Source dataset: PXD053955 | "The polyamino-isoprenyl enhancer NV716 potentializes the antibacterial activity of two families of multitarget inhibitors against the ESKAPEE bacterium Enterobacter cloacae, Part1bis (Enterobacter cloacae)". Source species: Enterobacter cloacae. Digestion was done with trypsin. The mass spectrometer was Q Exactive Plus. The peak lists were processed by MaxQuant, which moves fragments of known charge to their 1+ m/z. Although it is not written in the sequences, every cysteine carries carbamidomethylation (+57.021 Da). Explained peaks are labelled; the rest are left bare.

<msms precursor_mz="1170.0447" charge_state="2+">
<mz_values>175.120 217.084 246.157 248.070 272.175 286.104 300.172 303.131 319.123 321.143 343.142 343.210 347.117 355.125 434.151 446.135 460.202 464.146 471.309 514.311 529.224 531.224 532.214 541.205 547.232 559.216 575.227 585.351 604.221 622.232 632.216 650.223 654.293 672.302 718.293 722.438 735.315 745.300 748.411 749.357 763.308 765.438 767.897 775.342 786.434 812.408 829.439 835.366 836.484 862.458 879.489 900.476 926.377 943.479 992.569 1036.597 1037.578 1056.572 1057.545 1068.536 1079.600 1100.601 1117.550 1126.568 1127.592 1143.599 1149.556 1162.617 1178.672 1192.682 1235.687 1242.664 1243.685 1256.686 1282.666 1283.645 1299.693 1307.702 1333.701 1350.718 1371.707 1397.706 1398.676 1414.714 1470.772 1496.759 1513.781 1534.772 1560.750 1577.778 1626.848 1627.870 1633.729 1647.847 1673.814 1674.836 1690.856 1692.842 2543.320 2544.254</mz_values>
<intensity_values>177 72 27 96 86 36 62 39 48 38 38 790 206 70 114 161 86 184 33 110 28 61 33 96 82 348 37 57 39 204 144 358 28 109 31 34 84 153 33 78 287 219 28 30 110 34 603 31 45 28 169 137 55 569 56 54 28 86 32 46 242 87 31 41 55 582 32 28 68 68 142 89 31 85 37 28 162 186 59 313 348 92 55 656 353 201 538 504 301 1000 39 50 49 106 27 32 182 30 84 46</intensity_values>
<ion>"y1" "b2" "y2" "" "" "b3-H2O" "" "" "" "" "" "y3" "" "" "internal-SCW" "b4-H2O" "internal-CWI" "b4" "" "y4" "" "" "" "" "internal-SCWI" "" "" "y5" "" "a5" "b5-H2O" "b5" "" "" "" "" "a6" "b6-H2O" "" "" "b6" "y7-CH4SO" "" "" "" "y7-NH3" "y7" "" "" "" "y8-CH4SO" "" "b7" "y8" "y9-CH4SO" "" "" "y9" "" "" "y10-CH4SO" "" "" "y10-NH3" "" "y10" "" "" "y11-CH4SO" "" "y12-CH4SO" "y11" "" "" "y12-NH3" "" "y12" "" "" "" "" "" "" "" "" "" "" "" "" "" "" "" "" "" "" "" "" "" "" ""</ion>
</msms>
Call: DTSCWIYNGVSINPM[+15.9949]AK[+43.0058]PAR (0.90)
Theoretical neutral mass: 2338.0834 Da
Matched intensity: 44%
Bonds covered: 16 of 19
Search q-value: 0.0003